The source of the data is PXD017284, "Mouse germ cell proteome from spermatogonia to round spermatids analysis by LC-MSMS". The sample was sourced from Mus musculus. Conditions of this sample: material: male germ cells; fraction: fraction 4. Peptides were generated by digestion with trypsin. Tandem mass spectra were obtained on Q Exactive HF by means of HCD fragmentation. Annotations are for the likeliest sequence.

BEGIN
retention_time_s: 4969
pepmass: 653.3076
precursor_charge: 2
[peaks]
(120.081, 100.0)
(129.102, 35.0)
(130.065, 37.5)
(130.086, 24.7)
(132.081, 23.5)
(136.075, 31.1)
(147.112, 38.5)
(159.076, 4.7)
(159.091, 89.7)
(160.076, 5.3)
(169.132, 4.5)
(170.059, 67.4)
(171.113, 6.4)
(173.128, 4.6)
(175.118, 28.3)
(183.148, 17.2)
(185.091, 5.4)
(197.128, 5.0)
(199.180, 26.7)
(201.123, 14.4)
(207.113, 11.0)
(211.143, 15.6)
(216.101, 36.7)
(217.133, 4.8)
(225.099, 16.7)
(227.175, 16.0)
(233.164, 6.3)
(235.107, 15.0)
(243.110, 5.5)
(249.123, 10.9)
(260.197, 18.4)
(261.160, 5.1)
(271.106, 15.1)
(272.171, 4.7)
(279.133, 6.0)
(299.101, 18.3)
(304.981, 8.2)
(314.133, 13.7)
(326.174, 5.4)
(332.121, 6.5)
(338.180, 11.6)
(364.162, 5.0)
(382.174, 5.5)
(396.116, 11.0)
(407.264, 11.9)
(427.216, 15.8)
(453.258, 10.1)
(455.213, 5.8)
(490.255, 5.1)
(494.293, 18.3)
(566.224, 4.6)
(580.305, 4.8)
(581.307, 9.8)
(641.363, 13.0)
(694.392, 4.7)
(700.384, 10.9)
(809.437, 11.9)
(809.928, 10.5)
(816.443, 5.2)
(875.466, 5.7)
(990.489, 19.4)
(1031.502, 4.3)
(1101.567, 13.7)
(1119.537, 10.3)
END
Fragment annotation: 147.112 [y1], 260.197 [y2], 407.264 [y3], 494.293 [y4], 641.363 [y5], 875.466 [y7], 990.489 [y8], 1119.537 [y9], 129.102 [y1-H2O], 130.086 [y1-NH3], 364.162 [int. SFF-H2O], 382.174 [int. SFF], 120.081 [imm. F], 159.091 [imm. W]
Candidate peptides:
1) WEDSFFSFIK: 99%
Chemical formula: C65H84N12O17
Calculated mass: 1304.6077 Da
Matched intensity: 38%
Protein's organism: Mus musculus
Precursor neutral mass: 1304.601 Da
Residues the ladder does not order: S4-F5